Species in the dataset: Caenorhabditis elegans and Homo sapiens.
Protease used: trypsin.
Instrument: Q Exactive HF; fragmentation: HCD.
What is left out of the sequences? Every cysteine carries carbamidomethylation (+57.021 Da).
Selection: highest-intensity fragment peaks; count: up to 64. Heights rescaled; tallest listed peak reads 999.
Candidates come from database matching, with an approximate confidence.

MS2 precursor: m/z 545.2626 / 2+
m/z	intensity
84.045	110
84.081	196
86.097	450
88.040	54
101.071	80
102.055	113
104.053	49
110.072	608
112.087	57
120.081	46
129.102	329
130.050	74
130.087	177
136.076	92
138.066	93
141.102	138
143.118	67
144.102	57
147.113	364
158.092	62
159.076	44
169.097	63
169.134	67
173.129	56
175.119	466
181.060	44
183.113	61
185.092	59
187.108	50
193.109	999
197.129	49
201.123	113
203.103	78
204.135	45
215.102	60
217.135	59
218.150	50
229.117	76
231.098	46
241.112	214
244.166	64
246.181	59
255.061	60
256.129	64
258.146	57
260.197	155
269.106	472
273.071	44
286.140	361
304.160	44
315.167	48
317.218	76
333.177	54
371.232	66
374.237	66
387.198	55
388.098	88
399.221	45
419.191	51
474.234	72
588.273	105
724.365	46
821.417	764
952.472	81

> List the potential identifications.
HMPSAYVER
Estimated probability: 0.98

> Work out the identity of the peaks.
84.045: immonium E-18; 102.055: immonium E; 104.053: immonium M; 110.072: immonium H; 112.087: immonium R-17; 136.076: immonium Y; 158.092: y1-17; 175.119: y1; 241.112: a2; 256.129: internal-PSA; 269.106: b2; 304.160: y2; 419.191: internal-PSAY; 724.365: y6; 821.417: y7; 952.472: y8

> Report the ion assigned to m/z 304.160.
Peak m/z 304.160 -> y2: the last 2 residues (ER), charge 1+.

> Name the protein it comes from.
Large ribosomal subunit protein uL24m (mrpl-24, P91353, Caenorhabditis elegans), residues 22 to 30.

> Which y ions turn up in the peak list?
y1, y2, y6, y7 and y8.

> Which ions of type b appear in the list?
b2.